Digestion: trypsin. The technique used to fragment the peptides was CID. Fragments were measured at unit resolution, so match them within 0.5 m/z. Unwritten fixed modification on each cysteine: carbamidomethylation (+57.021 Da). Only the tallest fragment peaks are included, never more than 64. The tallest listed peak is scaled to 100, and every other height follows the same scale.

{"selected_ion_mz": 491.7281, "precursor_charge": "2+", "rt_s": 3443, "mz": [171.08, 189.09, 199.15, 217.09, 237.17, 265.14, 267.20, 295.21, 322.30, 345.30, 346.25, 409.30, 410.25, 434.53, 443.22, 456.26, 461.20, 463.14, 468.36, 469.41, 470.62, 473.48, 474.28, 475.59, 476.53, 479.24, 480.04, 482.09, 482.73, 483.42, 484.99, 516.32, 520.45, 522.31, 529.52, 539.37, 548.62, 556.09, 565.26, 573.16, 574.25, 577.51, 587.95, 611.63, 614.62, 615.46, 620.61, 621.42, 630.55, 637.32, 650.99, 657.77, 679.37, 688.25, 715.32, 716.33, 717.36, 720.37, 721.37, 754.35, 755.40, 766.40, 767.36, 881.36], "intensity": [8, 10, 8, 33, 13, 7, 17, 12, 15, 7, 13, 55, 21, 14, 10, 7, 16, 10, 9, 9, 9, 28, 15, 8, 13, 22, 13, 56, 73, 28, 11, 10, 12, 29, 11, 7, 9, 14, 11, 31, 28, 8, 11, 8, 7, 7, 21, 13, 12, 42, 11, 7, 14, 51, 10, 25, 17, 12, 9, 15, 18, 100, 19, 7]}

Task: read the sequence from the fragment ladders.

In neutral form, the 2+ precursor at m/z 491.7281 has a mass of 981.442 Da.

y ions in order from the C-terminus, measured from water plus a proton (19.018):
y2 322.30: +303.28 = a gap consistent with F + R, or M(+15.99) + R
y3 409.30: +87.00 = S
y4 522.31: +113.01 = L/I
y5 637.32: +115.01 = D
y6 766.40: +129.08 = E
y7 881.36: +114.96 = D
MH+ - last y ion: 101.09 = T

Beginning at a proton (1.007), read the b ions from the N-terminus:
b2 217.09: +216.08 = a gap consistent with D + T, or E + S
b3 346.25: +129.16 = E
b4 461.20: +114.95 = D

So far the sequence reads TDEDLS[303.28], with masses in place of the unread parts. Any L could be I.

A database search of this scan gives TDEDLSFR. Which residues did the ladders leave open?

FR accounts for the 303.28 gap (calc. 303.170).
Calculated mass 981.440 Da; observed 981.442 Da.

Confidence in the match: very strong, 99%
Annotation:
- y2, 322.30
- y3, 409.30
- y4, 522.31
- y5, 637.32
- y6, 766.40
- y7, 881.36
- b2, 217.09
- b3, 346.25
- b4, 461.20
- b2-H2O, 199.15
- b4-H2O, 443.22
- a2, 189.09
- prec-H2O²⁺, 482.73
- y3 isotope, 410.25
- y6 isotope, 767.36